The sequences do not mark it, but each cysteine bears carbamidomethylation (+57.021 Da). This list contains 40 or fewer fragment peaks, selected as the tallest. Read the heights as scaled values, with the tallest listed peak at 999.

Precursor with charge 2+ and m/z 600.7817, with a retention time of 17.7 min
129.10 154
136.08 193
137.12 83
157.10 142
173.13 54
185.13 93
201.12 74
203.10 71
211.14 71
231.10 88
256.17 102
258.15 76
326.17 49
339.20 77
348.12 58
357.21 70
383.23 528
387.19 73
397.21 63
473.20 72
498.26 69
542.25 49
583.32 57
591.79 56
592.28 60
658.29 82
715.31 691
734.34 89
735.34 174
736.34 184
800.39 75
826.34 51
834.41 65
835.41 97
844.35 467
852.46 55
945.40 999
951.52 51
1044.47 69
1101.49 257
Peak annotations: 185.13 = y1 +R[Label:13C(6)15N(4)], 383.23 = y3 +PT, 498.26 = y4 +D, 658.29 = y5 +C, 715.31 = y6 +G, 844.35 = y7 +E, 945.40 = y8 +T, 473.20 = y8++, 1044.47 = y9 +V, 1101.49 = y10 +G, 157.10 = b2 +VG, 256.17 = b3 +V, 357.21 = b4 +T, 826.34 = y7-H2O, 542.25 = y10-H2O++, 339.20 = b4-H2O, 129.10 = a2, 173.13 = int(VT-CO), 201.12 = int(VT), 203.10 = int(TE-CO), 231.10 = int(TE), 258.15 = int(GVT), 387.19 = int(GVTE)
Match: VGVTEGCDPTR[Label:13C(6)15N(4)] (confidence 0.99)
Elemental formula: C41[13C]6H79N11[15N]4O19S
Bond coverage: 9 of 10
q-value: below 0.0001
Residues whose order the peaks leave open: P9-T10

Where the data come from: The sample was prepared from Homo sapiens. Conditions of this sample: strain: PC-3; material: cells; extract: streptavidin pull-down of APEX-biotinylated proteins; silac mix: light empty-vector APEX control and heavy APEX-G3BP1. Protein cleavage by trypsin. Acquisition: HCD on Orbitrap Fusion Lumos.